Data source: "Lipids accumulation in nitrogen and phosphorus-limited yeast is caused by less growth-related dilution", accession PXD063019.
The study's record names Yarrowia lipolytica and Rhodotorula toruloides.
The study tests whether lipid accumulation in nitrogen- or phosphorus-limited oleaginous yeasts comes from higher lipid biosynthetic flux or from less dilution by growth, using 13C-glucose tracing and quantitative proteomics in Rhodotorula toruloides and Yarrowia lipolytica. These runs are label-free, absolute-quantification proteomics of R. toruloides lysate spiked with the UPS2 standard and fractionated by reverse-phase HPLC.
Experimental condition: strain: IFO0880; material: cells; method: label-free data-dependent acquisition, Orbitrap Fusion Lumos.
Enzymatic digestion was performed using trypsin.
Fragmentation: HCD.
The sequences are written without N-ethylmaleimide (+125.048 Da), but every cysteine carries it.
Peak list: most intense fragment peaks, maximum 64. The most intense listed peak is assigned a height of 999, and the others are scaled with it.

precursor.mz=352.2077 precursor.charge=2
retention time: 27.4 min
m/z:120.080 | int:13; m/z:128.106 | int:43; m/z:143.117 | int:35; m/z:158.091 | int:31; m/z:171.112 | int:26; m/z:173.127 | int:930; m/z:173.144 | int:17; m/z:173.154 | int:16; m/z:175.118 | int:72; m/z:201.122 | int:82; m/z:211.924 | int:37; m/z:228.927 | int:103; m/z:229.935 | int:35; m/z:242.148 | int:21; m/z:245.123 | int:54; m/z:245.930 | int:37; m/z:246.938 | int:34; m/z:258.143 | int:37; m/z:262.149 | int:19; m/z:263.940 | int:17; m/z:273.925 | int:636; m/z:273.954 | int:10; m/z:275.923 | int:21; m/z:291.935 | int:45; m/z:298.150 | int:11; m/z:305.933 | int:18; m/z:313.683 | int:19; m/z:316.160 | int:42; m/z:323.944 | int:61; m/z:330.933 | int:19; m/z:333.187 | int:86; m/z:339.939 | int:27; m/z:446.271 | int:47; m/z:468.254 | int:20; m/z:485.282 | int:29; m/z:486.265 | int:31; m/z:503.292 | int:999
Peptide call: SLGIASR [low]; SIGLASR [very low]
I/L variants: identical fragment masses.
Measured neutral mass: 702.401 Da
Assignments, taking the likeliest candidate: int LG-CO (143.117) | y1-NH3 (158.091) | int LG (171.112) | a2 (173.127) | y1 (175.118) | b2 (201.122) | int GIA (242.148) | y2-NH3 (245.123) | b3 (258.143) | y2 (262.149) | y3-NH3 (316.160) | y3 (333.187) | y4 (446.271) | y5-H2O (485.282) | y5-NH3 (486.265) | y5 (503.292)